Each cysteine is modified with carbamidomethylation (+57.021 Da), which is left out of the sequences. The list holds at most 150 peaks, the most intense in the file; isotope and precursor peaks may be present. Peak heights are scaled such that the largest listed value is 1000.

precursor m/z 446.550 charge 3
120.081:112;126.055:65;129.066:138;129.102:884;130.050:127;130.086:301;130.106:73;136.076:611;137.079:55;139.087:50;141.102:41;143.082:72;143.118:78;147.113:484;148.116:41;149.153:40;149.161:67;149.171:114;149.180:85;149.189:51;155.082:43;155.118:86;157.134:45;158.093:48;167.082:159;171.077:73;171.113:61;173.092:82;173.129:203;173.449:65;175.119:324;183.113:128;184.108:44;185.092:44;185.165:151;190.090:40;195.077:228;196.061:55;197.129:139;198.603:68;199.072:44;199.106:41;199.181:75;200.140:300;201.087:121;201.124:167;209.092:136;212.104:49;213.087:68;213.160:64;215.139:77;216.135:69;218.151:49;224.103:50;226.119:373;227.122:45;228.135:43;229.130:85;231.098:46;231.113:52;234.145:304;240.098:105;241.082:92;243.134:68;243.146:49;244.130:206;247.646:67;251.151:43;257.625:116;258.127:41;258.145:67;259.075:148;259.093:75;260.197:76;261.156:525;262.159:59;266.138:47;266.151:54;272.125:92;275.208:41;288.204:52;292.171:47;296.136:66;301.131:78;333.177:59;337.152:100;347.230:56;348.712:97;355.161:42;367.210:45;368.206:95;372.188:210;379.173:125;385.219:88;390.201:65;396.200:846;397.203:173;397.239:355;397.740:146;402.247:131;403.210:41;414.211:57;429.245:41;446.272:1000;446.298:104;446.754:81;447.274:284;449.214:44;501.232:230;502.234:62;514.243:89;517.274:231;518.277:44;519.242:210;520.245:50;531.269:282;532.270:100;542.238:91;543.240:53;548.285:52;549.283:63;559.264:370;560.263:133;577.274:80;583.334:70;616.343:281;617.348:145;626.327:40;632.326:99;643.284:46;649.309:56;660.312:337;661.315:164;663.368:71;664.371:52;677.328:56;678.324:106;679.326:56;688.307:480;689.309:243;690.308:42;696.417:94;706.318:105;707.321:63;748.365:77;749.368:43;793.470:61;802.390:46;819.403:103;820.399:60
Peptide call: EQRYEIEENK [very strong]
Intensity explained: 39% | Bond coverage: 7 of 9 | Order taken from the database: E1-R3
Ion assignments: 147.11 is y1, 261.16 is y2, 390.20 is y3, 519.24 is y4, 632.33 is y5, 414.21 is b3, 577.27 is b4, 706.32 is b5, 819.40 is b6, 129.10 is y1-H2O, 130.09 is y1-NH3, 243.15 is y2-H2O, 244.13 is y2-NH3, 372.19 is y3-H2O, 501.23 is y4-H2O, 240.10 is b2-H2O, 241.08 is b2-NH3, 396.20 is b3-H2O, 198.60 is b3-H2O 2+, 559.26 is b4-H2O, 688.31 is b5-H2O, 549.28 is a4, 678.32 is a5, 449.21 is int RYE, 136.08 is Imm-Y, 130.11 is y1-H2O iso1, 137.08 is Imm-Y iso1, 148.12 is y1 iso1, 262.16 is y2 iso1, 397.20 is b3-H2O iso1, 502.23 is y4-H2O iso1, 520.25 is y4 iso1, 560.26 is b4-H2O iso1, 679.33 is a5 iso1, 689.31 is b5-H2O iso1, 690.31 is b5-H2O iso2, 707.32 is b5 iso1, 820.40 is b6 iso1
Another precursor seems to contribute: ESAEVAAEYHTK [z=3] - 385.22 is y3, 548.29 is y4, 677.33 is y5, 748.37 is y6

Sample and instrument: The specimen is from Fusobacterium nucleatum subsp. nucleatum ATCC 23726. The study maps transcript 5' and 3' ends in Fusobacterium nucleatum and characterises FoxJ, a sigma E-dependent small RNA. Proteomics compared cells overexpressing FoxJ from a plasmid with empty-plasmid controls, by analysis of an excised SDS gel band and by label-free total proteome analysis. Proteolysis: trypsin. Which instrument and fragmentation? Orbitrap Fusion and HCD.